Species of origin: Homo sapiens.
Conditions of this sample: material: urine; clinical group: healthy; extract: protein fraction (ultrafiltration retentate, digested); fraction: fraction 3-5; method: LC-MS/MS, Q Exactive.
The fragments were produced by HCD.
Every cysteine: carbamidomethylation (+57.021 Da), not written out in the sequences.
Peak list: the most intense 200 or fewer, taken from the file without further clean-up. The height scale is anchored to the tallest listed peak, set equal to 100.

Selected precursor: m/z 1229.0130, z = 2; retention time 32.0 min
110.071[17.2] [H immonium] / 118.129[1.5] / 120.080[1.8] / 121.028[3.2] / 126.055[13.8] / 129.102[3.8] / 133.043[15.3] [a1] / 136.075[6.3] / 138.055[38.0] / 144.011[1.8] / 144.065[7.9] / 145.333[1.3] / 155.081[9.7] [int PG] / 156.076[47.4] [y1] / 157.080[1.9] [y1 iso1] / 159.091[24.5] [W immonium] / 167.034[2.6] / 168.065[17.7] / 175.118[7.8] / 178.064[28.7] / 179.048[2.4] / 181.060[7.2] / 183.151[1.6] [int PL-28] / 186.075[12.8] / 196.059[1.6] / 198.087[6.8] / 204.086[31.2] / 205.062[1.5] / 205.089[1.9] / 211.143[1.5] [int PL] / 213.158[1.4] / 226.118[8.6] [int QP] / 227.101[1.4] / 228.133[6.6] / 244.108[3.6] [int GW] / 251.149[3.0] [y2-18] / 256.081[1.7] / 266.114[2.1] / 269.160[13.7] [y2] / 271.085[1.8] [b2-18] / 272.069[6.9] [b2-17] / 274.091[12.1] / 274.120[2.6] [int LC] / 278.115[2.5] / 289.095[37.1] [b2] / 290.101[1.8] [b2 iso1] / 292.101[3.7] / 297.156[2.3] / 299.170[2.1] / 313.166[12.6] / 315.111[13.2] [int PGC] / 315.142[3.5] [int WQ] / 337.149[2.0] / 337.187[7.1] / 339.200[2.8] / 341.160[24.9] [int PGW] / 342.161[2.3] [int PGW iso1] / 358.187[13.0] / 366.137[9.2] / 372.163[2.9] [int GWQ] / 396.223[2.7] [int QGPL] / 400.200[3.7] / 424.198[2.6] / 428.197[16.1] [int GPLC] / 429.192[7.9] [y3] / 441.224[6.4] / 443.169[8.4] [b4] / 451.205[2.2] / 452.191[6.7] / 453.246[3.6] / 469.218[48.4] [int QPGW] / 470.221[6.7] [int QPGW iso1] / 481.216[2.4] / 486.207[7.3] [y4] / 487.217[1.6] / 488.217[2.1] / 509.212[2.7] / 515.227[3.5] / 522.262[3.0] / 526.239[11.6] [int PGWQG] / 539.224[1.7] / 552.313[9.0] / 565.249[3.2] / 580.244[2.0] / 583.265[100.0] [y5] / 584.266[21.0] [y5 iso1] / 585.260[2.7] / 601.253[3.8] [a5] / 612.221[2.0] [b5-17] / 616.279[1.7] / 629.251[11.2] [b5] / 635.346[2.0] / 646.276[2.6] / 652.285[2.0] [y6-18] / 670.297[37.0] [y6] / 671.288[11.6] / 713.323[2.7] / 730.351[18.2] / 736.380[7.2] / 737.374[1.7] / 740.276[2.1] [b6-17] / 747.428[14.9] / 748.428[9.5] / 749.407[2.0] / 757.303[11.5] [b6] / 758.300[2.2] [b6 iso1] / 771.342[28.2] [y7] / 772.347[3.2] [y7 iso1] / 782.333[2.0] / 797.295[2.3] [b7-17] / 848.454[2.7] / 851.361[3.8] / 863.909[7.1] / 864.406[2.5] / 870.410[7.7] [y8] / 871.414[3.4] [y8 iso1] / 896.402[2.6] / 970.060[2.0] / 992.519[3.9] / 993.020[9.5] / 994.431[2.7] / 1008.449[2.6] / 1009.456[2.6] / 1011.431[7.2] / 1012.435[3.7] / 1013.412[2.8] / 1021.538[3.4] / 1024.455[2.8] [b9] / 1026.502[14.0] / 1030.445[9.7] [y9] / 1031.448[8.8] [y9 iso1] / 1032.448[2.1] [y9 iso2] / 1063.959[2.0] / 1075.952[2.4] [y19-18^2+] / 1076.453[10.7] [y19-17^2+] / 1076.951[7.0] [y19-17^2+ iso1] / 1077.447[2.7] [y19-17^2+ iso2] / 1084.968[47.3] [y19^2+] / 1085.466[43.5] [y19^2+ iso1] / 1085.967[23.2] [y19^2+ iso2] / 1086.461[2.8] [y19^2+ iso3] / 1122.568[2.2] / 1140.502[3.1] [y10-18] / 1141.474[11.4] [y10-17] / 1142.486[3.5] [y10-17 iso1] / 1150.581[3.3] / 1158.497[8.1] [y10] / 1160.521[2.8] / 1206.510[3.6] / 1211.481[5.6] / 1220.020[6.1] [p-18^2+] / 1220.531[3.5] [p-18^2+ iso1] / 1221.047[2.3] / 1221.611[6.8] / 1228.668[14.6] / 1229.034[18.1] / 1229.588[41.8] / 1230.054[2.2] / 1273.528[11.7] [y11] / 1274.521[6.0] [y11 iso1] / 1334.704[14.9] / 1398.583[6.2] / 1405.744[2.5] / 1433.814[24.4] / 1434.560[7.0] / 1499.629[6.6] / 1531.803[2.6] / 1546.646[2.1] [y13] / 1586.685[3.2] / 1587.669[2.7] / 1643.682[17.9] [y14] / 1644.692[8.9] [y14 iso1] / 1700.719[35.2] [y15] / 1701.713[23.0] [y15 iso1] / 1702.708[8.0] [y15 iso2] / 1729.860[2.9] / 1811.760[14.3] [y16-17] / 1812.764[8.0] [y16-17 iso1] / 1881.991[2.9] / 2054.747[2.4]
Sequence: CQPGWQGPLCDQCVTSPGCLH, near certain, 99%
Formula: C101H153N31O33S4
Precursor error: -0.6 ppm
Bond coverage: 18 of 20
Species: Homo sapiens